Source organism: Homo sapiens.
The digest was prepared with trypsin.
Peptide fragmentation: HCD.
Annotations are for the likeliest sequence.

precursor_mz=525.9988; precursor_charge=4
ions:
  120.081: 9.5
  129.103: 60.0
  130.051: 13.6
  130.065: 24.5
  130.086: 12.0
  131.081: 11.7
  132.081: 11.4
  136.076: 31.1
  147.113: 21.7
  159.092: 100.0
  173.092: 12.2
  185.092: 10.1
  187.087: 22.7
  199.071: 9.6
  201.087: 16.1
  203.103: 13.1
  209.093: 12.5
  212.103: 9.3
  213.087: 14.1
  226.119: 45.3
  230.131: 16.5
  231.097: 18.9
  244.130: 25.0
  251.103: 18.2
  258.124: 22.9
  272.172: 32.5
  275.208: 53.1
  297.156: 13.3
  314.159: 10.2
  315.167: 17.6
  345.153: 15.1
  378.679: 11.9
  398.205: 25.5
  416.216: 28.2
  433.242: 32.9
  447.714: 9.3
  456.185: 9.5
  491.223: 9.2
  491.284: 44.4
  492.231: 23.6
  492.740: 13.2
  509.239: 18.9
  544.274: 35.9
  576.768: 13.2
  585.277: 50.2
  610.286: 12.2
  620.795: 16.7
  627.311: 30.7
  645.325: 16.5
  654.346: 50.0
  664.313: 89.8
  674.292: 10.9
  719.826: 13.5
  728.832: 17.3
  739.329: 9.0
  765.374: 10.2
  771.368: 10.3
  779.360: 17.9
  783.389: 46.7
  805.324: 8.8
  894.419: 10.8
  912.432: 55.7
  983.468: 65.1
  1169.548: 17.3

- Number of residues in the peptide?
  Residues: 18.

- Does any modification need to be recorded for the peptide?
  No modification to report.

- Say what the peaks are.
  y1-H2O 129.103; y1-NH3 130.086; imm. Y 136.076; y1 147.113; imm. W 159.092; AT internal 173.092; AE internal 201.087; TE-CO internal 203.103; TE-H2O internal 213.087; b2-H2O 226.119; AW-CO internal 230.131; TE internal 231.097; b2 244.130; YS internal 251.103; AW internal 258.124; y2 275.208; b3-H2O 297.156; b6-H2O^2+ 314.159; b3 315.167; SAW internal 345.153; b7-H2O^2+ 378.679; b4-H2O 398.205; b4 416.216; y7-H2O^2+ 447.714; y4 491.284; b5 544.274; y9-NH3^2+ 576.768; y9^2+ 585.277; y10^2+ 620.795; b6-H2O 627.311; b6 645.325; y5 654.346; y11^2+ 664.313; y12-H2O^2+ 719.826; y12^2+ 728.832; y6-H2O 765.374; y13^2+ 779.360; y6 783.389; y7-H2O 894.419; y7 912.432; y8 983.468; y9 1169.548

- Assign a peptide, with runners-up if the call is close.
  {"DKATQTESAWAEEYSEKK": 0.99}

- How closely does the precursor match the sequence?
  The mass error is +0.6 ppm, as the calculated m/z is 525.9985.

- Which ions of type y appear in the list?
  y1, y2, y4, y5, y6, y7, y8, y9, y10, y11, y12 and y13.